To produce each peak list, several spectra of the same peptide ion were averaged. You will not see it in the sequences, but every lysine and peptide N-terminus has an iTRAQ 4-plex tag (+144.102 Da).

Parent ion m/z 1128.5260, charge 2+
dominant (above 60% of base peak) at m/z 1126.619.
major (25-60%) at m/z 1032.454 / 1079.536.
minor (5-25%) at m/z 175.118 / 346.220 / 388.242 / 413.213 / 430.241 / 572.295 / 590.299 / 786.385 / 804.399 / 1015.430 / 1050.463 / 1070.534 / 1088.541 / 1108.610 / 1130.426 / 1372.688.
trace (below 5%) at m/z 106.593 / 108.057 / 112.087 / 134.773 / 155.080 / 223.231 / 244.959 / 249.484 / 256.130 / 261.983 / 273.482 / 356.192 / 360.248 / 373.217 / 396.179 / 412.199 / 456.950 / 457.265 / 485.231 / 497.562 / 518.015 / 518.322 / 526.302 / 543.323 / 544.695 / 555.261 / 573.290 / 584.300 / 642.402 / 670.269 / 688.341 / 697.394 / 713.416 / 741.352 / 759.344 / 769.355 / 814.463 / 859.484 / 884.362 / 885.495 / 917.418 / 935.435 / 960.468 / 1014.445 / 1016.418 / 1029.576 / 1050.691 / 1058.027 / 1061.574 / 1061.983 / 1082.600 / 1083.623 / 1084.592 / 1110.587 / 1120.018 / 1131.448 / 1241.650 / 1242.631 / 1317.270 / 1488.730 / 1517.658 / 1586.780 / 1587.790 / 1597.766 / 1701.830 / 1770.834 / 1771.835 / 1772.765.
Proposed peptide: SRS[Phospho]DVDMDPGSATAVLGPTR (high, 90%) / S[Phospho]RSDVDMDPGSATAVLGPTR (very low, 10%)
Positional isomers that this scan does not fully resolve.
Modifications: phosphorylation on S3
Elemental formula: C86[13C]3H151N27[15N]O36PS
Calculated mass: 2255.0375 Da
Share of listed intensity explained: 72%
Cleavages seen: 15 of 19
Peak identities under the best match: y12 at 1126.619, b8-H3PO4 at 1032.454, parent-H3PO4^2 at 1079.536, b6-H3PO4 at 786.385, b2 at 388.242, y14 at 1372.688, b4-H3PO4 at 572.295, y12-H2O at 1108.610, b8 at 1130.426, y4 at 430.241, y1 at 175.118, y4-NH3 at 413.213, b3-H3PO4 at 457.265, y18-H3PO4 13C at 1771.835, y3-NH3 at 356.192, b6 at 884.362, y16 13C at 1587.790, b4 at 670.269, y18-H3PO4 at 1770.834, y16 at 1586.780, y13 at 1241.650, Imm-R-NH3 at 112.087, y7 at 713.416, b4-H3PO4 13C at 573.290, y3 at 373.217, y5-NH3 at 526.302, y5 at 543.323, b8 13C at 1131.448, int. PGSATA at 485.231, b7-H3PO4 at 917.418, y9 at 885.495, int. GPT at 256.130, y17 at 1701.830, y8 at 814.463, parent-NH3^2 at 1120.018, y6 at 642.402, y11 at 1029.576, a2 at 360.248, int. PG at 155.080

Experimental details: The sample originates from Mus musculus. How were the ions fragmented? By HCD.